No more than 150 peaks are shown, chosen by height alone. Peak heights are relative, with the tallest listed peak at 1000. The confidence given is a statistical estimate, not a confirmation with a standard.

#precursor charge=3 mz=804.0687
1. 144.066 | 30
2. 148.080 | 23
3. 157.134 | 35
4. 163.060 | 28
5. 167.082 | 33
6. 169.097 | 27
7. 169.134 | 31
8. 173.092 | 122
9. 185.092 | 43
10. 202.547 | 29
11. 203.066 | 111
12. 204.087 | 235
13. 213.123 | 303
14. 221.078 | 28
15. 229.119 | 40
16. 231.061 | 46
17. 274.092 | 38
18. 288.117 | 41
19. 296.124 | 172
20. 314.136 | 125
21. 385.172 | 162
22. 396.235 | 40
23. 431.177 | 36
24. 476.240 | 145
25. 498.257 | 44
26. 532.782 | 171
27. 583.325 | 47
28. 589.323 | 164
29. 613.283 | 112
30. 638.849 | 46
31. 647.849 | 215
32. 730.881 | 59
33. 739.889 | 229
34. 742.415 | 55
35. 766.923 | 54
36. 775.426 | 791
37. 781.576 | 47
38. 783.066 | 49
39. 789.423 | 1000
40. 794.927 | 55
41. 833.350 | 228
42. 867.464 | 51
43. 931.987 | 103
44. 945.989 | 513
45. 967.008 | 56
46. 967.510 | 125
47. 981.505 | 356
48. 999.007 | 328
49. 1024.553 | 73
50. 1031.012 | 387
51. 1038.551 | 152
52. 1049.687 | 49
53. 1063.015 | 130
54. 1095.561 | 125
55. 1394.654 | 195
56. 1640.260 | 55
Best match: PARAPETRSQVTPSVPSEALDDS
Confidence: 0.90
Chemical formula: C100H164N30O39 | Calculated monoisotopic mass: 2409.1772 Da | Precursor neutral mass: 2409.184 Da | Stretches of unproven order: P1-A2, R3-A4, P5-T12, P13-S14, P16-E18, L20-D21, D22-S23
Peak assignments: y2 221.078; y8 833.350; b2 169.097; b4 396.235; b12 2+ 647.849; b14 2+ 739.889; b15 2+ 789.423; b18 2+ 945.989; b19 2+ 981.505; b21 2+ 1095.561; y2-H2O 203.066; y4-H2O 431.177; b14-H2O 2+ 730.881; SEA internal 288.117; PSE-H2O internal 296.124; PSE internal 314.136; PSEA internal 385.172; PSEAL internal 498.257; PSEALD internal 613.283

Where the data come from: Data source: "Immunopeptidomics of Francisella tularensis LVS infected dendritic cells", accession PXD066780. The study identifies MHC class II peptides from Francisella tularensis presented by mouse bone marrow-derived dendritic cells infected with the LVS strain or its dsbA deletion mutant, with lipopolysaccharide-stimulated uninfected cells as controls. It also compares the proteomes of in vitro cultured LVS and LVS dsbA mutant bacteria by label-free quantitation. Protease: none. For these measurements the instrument was Q Exactive.